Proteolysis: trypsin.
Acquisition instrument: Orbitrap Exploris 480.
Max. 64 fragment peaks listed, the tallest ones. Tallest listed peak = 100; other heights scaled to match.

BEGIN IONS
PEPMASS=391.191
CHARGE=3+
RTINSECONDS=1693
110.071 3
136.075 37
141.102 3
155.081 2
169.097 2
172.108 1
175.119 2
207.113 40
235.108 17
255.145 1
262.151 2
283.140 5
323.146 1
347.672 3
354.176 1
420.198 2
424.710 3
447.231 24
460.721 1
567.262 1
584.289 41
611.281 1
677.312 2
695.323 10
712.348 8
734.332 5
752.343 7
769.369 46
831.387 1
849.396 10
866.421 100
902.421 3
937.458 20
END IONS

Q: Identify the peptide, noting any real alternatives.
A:
* AYAPGQHGQSR: secure, 99%

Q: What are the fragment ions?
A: y1 at 175.119; y2 at 262.151; y4 at 447.231; y5 at 584.289; y6 at 712.348; y7 at 769.369; y8 at 866.421; y9 at 937.458; b2 at 235.108; y5-NH3 at 567.262; y6-NH3 at 695.323; y6-H2O++ at 347.672; y7-NH3 at 752.343; y8-NH3 at 849.396; y8-H2O++ at 424.710; y9-NH3++ at 460.721; a2 at 207.113; AP-CO internal at 141.102; PG internal at 155.081; AP internal at 169.097; PGQ internal at 283.140; GQH internal at 323.146; APGQ internal at 354.176; PGQH internal at 420.198; immonium H at 110.071; immonium Y at 136.075